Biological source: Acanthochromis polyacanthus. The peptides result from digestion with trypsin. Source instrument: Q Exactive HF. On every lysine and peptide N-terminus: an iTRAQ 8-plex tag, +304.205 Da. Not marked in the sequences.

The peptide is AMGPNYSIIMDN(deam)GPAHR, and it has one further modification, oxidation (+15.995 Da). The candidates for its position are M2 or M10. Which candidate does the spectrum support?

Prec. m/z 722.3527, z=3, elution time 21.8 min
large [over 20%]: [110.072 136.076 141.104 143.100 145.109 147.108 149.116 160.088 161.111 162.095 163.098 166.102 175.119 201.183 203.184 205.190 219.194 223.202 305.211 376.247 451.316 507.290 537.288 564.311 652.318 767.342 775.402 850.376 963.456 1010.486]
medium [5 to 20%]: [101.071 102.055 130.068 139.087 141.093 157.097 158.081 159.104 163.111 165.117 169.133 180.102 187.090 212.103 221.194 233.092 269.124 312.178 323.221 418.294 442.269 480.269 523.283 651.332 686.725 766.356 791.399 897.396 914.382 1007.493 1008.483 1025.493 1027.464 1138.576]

The modification is on M10: AMGPNYSIIM(ox)DN(deam)GPAHR. Evidence: b2 at 507.290, b3 at 564.311 and b5 at 775.402. Fits M10. Does not fit M2.

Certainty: near certain, 98%
Assigned peaks:
m/z 136.076: Imm-Y
m/z 537.288: y5
m/z 175.119: y1
m/z 376.247: b1
m/z 110.072: Imm-H
m/z 305.211: intact tag
m/z 564.311: b3
m/z 775.402: b5
m/z 652.318: y6
m/z 507.290: b2
m/z 767.342: y7
m/z 850.376: y8-CH4SO
m/z 1007.493: b7-H2O
m/z 1025.493: b7
m/z 480.269: y4
m/z 1138.576: b8
m/z 312.178: y2
m/z 1008.483: b7-NH3
m/z 1027.464: y9
m/z 914.382: y8
m/z 269.124: internal GPN